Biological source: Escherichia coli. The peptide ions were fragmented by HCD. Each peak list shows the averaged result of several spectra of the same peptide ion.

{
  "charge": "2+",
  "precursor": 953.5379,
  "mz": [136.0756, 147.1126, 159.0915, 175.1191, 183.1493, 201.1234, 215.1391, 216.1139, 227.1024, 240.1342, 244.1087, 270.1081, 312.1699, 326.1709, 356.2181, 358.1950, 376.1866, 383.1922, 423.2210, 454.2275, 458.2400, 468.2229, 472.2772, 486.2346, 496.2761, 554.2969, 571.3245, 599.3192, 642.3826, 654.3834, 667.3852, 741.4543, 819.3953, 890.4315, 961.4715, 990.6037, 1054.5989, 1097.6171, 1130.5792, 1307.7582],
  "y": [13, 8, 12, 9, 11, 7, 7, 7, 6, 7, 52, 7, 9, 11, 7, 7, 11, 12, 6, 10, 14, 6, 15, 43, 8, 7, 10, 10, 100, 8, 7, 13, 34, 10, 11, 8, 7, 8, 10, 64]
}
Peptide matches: {"GWLEIPIDQLVPGDIIK": "90%"}
Modified residues: none
Elemental formula: C90H144N20O25
Calculated monoisotopic mass: 1905.0612 Da
Share of listed intensity explained: 67%
From protein: Magnesium-transporting ATPase, P-type 1 (mgtA, P0ABB8)
Protein's organism: Escherichia coli
Stretches of unproven order: G1-W2, L3-E4, P6-I7, D8-L10, P12-I16
Peaks accounted for:
ion	m/z
y1	147.11
imm. W	159.09
a2	216.11
b2	244.11
internal PGD	270.11
internal PID	326.17
internal LEI	356.22
internal PGDI	383.19
internal PIDQ	454.23
a4	458.24
b4-H2O	468.22
b4	486.23
internal PGDII	496.28
a5	571.32
b5	599.32
y6	642.38
y12^2	654.38
y7	741.45
y10	1097.62
y12	1307.76